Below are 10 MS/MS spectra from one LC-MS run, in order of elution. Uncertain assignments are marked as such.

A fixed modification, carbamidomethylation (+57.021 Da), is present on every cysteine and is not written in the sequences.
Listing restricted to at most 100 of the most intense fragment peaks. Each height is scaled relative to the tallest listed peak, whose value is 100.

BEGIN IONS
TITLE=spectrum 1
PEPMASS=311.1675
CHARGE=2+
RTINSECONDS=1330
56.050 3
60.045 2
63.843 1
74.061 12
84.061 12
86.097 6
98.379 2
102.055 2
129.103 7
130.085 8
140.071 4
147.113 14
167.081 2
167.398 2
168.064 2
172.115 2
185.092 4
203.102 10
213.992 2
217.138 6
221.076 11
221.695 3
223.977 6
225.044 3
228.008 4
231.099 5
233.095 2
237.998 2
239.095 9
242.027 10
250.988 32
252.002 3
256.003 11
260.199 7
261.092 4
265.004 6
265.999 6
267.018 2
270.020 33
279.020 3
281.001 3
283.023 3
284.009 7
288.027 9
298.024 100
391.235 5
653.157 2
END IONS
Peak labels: nothing assigned
Possible identities: unidentified

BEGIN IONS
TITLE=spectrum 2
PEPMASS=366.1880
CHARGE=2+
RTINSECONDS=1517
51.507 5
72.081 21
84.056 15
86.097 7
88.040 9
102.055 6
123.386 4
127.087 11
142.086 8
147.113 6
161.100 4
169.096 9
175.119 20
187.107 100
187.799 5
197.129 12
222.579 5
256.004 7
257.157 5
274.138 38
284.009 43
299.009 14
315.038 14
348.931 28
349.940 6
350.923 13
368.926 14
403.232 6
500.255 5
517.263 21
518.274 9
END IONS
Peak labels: nothing assigned
Possible identities: unknown

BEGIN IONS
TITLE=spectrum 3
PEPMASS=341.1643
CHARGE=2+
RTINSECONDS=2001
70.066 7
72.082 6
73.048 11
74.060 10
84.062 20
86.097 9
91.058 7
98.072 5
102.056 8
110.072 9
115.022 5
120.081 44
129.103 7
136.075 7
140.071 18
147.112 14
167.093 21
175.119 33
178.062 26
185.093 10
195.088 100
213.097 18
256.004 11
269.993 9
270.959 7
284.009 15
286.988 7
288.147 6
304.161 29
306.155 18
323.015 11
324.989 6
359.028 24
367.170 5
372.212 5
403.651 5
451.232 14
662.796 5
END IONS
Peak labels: nothing assigned
Possible identities: no confident match

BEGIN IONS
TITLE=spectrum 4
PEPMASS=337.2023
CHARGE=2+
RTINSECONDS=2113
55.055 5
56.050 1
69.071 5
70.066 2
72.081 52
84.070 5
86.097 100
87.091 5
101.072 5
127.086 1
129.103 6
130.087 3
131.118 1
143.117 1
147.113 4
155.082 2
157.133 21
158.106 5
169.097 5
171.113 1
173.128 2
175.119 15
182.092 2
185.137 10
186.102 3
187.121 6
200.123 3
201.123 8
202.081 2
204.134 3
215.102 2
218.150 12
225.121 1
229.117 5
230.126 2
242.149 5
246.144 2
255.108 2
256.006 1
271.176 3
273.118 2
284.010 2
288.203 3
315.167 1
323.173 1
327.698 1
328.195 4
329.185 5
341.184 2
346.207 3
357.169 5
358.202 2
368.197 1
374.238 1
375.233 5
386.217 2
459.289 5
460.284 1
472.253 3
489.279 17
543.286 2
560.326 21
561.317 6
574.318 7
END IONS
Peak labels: nothing assigned
Possible identities: unknown

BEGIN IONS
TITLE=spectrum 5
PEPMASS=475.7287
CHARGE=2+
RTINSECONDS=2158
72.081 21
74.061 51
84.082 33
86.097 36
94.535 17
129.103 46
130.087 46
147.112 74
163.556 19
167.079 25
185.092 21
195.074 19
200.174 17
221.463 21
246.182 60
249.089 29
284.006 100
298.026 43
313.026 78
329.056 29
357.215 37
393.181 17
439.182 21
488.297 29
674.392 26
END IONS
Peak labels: nothing assigned
Possible identities: no peptide assigned

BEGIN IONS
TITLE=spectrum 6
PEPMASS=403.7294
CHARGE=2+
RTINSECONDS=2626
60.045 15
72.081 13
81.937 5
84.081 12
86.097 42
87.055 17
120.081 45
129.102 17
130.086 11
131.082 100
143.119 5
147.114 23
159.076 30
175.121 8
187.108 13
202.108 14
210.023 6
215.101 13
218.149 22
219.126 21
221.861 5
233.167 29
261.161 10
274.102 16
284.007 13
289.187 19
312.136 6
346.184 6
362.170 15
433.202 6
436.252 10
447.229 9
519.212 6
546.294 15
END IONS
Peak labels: 175.12 (y_1+), 346.18 (y_3+), 447.23 (y_4+), 546.29 (y_5+), 261.16 (b_2+), 233.17 (a_2+), 72.08 (imm(V)), 86.10 (imm(L/I)), 87.06 (imm(N)), 120.08 (imm(F))
Possible identities:
#1 IFVTGNR - 70%

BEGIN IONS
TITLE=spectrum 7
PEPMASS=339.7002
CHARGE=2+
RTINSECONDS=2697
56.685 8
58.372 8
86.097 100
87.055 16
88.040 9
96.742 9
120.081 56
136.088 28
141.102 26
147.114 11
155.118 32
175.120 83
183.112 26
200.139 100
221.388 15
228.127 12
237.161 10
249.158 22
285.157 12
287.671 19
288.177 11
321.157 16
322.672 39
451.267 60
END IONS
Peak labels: nothing assigned
Possible identities: unidentified

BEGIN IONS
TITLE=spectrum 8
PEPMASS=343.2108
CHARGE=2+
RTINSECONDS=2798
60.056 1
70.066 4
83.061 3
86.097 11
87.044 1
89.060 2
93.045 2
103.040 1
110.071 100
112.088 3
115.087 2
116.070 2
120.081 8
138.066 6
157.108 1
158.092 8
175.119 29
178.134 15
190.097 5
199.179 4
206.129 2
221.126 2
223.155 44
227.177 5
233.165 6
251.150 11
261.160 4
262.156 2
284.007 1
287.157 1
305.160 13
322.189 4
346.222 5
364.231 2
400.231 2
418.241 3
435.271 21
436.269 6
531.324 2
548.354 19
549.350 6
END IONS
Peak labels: nothing assigned
Possible identities: no confident match

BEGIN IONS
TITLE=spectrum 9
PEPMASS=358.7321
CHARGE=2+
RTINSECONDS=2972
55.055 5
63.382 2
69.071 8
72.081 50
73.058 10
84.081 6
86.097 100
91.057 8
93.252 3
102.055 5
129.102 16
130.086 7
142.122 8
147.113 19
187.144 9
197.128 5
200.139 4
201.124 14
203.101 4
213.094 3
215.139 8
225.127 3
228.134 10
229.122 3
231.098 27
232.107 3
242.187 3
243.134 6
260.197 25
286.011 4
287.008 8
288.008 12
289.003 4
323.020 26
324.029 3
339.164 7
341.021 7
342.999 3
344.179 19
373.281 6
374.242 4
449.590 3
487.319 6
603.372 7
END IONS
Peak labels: nothing assigned
Possible identities: not identified

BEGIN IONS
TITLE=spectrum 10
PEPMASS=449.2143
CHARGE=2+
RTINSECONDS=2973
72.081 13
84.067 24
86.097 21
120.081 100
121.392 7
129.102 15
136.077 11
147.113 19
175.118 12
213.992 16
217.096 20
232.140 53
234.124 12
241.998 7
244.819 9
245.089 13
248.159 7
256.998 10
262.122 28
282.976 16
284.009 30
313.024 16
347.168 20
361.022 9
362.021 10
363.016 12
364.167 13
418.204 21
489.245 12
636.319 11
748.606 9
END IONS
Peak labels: nothing assigned
Possible identities: no peptide assigned

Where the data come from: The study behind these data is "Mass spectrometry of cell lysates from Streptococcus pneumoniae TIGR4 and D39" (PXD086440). Species in the dataset: Streptococcus pneumoniae TIGR4 and Streptococcus pneumoniae D39. Protein cleavage by trypsin. Run on Q Exactive HF.